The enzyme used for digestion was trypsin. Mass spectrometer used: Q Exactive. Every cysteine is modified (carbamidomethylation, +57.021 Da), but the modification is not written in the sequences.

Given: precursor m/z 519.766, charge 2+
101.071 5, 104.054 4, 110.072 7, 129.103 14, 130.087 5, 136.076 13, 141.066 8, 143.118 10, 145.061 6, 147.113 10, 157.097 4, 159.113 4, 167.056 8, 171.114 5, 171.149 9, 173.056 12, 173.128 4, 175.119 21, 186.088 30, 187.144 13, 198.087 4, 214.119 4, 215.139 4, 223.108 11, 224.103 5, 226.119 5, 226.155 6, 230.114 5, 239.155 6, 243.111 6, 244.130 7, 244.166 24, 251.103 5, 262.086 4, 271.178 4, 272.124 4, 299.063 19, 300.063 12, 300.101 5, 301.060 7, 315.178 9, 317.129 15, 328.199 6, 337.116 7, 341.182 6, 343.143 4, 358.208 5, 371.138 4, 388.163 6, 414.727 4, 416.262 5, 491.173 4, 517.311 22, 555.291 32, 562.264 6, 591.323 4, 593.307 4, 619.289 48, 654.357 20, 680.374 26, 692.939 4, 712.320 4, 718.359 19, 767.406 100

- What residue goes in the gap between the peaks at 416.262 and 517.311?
  The gap is 101.049, which matches threonine (T), residue mass 101.048.

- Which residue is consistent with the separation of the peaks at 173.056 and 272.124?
  The interval measures 99.068 and matches valine (V), residue mass 99.068.

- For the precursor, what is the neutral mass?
  1037.517 Da [(m/z − 1.00728) × 2].

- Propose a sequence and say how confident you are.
  DGVSYTQLR
Chance of being right: 99%

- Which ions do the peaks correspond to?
  175.119 -> y1 +R, 416.262 -> y3 +QL, 517.311 -> y4 +T, 680.374 -> y5 +Y, 767.406 -> y6 +S, 173.056 -> b2 +DG, 272.124 -> b3 +V, 271.178 -> y2-NH3, 145.061 -> a2, 244.130 -> a3, 101.071 -> imm(Q), 136.076 -> imm(Y)
Another precursor seems to contribute: ANMAVGGAGIVGGM(ox)NPK [z=3] - 147.113 -> y1, 186.088 -> b2, 244.166 -> y2, 317.129 -> b3, 358.208 -> y3, 388.163 -> b4, 562.264 -> y5, 619.289 -> y6, 718.359 -> y7